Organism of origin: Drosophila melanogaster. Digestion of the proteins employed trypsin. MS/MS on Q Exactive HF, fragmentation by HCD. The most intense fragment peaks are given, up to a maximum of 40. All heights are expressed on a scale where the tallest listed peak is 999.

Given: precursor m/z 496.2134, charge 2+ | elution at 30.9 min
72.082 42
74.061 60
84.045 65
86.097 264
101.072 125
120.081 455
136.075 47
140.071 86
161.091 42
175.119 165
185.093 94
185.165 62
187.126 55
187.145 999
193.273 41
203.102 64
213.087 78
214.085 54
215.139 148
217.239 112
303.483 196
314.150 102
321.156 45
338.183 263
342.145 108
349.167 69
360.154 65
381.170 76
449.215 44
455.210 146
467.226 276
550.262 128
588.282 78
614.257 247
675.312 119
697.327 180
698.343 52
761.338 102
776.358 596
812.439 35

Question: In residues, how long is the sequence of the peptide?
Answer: 7 residues long.

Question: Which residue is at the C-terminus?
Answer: That is arginine (R).

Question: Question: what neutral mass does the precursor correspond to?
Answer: Subtract 1.00728 from the m/z and multiply the result by 2: 990.412 Da.

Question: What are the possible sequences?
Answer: ETFM(ox)EYR
Certainty: very strong

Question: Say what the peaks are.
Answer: 74.061: imm(T); 84.045: imm(E-18); 120.081: imm(F); 136.075: imm(Y); 175.119: y1; 203.102: a2; 213.087: b2-18; 321.156: y2-17; 338.183: y2; 349.167: y5-64(2+); 360.154: b3-18; 381.170: y5(2+); 449.215: y3-18; 467.226: y3; 550.262: y4-64; 614.257: y4; 697.327: y5-64; 761.338: y5

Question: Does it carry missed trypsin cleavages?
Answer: No.

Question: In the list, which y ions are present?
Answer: y1, y2, y3, y4 and y5.

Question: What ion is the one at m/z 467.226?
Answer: The ion observed at m/z 467.226 is y3. It represents the last 3 residues (EYR), charge 1+.

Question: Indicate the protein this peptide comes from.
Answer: Eukaryotic translation initiation factor 3 subunit B (eIF3b, Q0E940), residues 636 to 642.